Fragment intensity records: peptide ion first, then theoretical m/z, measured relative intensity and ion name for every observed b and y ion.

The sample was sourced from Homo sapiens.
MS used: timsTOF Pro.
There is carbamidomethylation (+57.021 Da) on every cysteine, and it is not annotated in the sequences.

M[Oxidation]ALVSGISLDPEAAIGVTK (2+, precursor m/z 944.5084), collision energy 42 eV
<332.1638, 100> (b3)
<688.3698, 94> (b7)
<517.3344, 75> (y5)
<431.2323, 64> (b4)
<404.2504, 64> (y4)
<248.1605, 49> (y2)
<219.0798, 46> (b2)
<1200.6471, 43> (y12)
<588.3715, 39> (y6)
<1003.5129, 38> (b10)
<575.2858, 35> (b6)
<1313.7311, 34> (y13)
<775.4019, 31> (b8)
<885.5040, 31> (y9)
<1370.7526, 29> (y14)
<1556.8530, 29> (y16)
<1457.7845, 27> (y15)
<518.2643, 25> (b5)
<659.4086, 23> (y7)
<1113.6150, 15> (y11)
<1000.5309, 13> (y10)
<1229.6083, 6> (b12)

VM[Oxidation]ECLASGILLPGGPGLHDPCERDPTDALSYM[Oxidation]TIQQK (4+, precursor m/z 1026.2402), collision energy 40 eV
<1160.5421, 100> (b22 2+)
<376.1537, 92> (b3)
<967.4791, 78> (b19 2+)
<977.4431, 74> (b9)
<1344.6233, 73> (y23 2+)
<649.2684, 64> (b5)
<247.1111, 57> (b2)
<1452.6699, 42> (b27 2+)
<720.3055, 37> (b6)
<1203.6112, 35> (b11)
<1450.1711, 32> (y26 2+)
<1014.4924, 28> (y8)
<1085.0012, 24> (y18 2+)
<807.3375, 14> (b7)

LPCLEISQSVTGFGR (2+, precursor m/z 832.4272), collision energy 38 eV
<436.2303, 100> (y4)
<613.3014, 88> (b5)
<726.3855, 82> (b6)
<1051.5531, 47> (y10)
<484.2588, 43> (b4)
<1550.7632, 24> (y14)
<938.4690, 20> (y9)

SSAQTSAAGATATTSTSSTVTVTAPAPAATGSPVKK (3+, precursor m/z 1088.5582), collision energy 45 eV
<633.2839, 100> (b7)
<1445.7538, 69> (y32 2+)
<1280.6769, 64> (y28 2+)
<475.2147, 62> (b5)
<562.2467, 61> (b6)
<1395.2300, 57> (y31 2+)
<1029.5575, 54> (y22 2+)
<1495.8479, 50> (y16)
<1123.6470, 25> (y12)
<1166.1238, 23> (y25 2+)
<704.3210, 11> (b8)
<955.5571, 10> (y10)

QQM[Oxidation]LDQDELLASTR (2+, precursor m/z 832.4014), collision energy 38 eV
<547.3198, 100> (y5)
<660.4039, 93> (y6)
<276.1666, 63> (y2)
<434.2358, 61> (y4)
<517.2439, 52> (b4)
<760.3294, 39> (b6)
<363.1987, 39> (y3)
<789.4465, 38> (y7)
<904.4734, 32> (y8)
<1147.5590, 23> (y10)
<1032.5320, 20> (y9)
<1260.6431, 15> (y11)
<632.2708, 10> (b5)

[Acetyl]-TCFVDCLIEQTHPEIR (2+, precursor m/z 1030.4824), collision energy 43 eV
<514.2984, 100> (y4)
<451.1646, 49> (b3)
<417.2456, 45> (y3)
<304.0962, 43> (b2)
<550.2330, 37> (b4)
<651.3573, 34> (y5)
<880.4636, 28> (y7)
<752.4050, 26> (y6)
<1051.4587, 23> (b8)
<1180.5013, 22> (b9)
<825.2906, 20> (b6)
<665.2599, 17> (b5)
<1122.5902, 17> (y9)
<1009.5062, 16> (y8)
<1395.7050, 15> (y11)
<1308.5599, 13> (b10)
<938.3746, 12> (b7)
<1546.6665, 6> (b12)

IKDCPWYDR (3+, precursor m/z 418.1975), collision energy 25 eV
<517.2439, 100> (b4)
<357.2133, 72> (b3)
<896.3719, 70> (y6)
<570.2505, 63> (y8 2+)
<453.2092, 60> (y3)
<290.1459, 50> (y2)
<639.2885, 46> (y4)
<736.3413, 23> (y5)

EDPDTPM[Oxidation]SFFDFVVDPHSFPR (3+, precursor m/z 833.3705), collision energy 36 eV
<558.2042, 100> (b5)
<740.3839, 85> (y6)
<600.8116, 57> (y10 2+)
<245.0768, 55> (b2)
<970.9536, 55> (y16 2+)
<370.6956, 51> (y6 2+)
<922.4272, 39> (y15 2+)
<1078.9910, 39> (y18 2+)
<322.1692, 38> (y5 2+)
<477.7432, 38> (y8 2+)
<802.2924, 38> (b7)
<954.4792, 34> (y8)
<428.2090, 32> (y7 2+)
<1021.4775, 32> (y17 2+)
<527.2775, 31> (y9 2+)
<643.3311, 31> (y5)
<506.2722, 29> (y4)
<1127.5173, 27> (y19 2+)
<457.1565, 26> (b4)
<1040.4357, 26> (b18 2+)
<848.9095, 25> (y14 2+)
<805.3936, 24> (y13 2+)
<1053.5476, 23> (y9)
<655.2570, 21> (b6)
<272.1717, 20> (y2)
<1462.7114, 19> (y12)
<419.2401, 14> (y3)
<731.8593, 5> (y12 2+)
<855.4108, 5> (y7)

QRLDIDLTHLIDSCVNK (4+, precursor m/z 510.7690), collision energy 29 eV
<513.2780, 100> (b4)
<722.3138, 44> (y6)
<593.7979, 39> (y10 2+)
<546.7935, 35> (b9 2+)
<543.2740, 33> (y9 2+)
<603.3355, 28> (b10 2+)
<717.3910, 27> (b12 2+)
<398.2510, 26> (b3)
<707.8534, 26> (y12 2+)
<261.1557, 24> (y2)
<626.3621, 22> (b5)
<760.9070, 21> (b13 2+)
<607.2868, 19> (y5)
<1085.5408, 19> (y9)
<520.2548, 18> (y4)
<947.4780, 18> (b16 2+)
<360.2242, 17> (y3)
<1186.5885, 17> (y10)
<955.5208, 16> (b8)
<835.3978, 10> (y7)
<948.4819, 10> (y8)
<1092.5796, 9> (b9)
<650.3399, 6> (y11 2+)
<741.3890, 5> (b6)
<285.1670, 4> (b2)

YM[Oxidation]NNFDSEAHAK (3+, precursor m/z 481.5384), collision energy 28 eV
<311.1060, 100> (b2)
<539.1918, 94> (b4)
<379.1774, 88> (y7 2+)
<425.1489, 78> (b3)
<426.2459, 65> (y4)
<355.2088, 60> (y3)
<904.4159, 53> (y8)
<218.1499, 48> (y2)
<686.2603, 43> (b5)
<321.6639, 42> (y6 2+)
<642.3206, 36> (y6)
<757.3475, 27> (y7)
<555.2885, 24> (y5)
<613.2325, 11> (b10 2+)